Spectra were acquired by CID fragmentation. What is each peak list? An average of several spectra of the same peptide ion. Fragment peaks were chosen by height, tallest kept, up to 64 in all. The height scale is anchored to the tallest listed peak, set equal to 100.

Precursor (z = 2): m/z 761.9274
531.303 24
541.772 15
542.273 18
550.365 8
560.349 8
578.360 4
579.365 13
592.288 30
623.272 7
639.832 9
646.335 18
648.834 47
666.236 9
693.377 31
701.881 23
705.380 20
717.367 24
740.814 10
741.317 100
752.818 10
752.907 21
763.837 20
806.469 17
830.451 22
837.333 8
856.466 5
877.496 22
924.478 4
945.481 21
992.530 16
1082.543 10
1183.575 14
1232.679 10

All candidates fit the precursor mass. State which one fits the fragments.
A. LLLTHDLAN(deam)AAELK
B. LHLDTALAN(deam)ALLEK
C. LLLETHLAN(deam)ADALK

Answer: A

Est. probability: 0.99
Fragment annotation: 648.834 is y(12)++ | 693.377 is b(6) | 592.288 is y(11)++ | 531.303 is y(5) | 717.367 is y(7) | 830.451 is y(8) | 877.496 is b(8) | 752.907 is parent-H2O++ | 945.481 is y(9) | 705.380 is y(13)++ | 646.335 is y(6) | 542.273 is y(10)++ M+1 | 806.469 is b(7) | 992.530 is b(9) | 541.772 is y(10)++ | 1183.575 is y(11) | 1082.543 is y(10) | 639.832 is y(12)-H2O++ | 560.349 is b(5)-H2O | 550.365 is a(5) | 578.360 is b(5)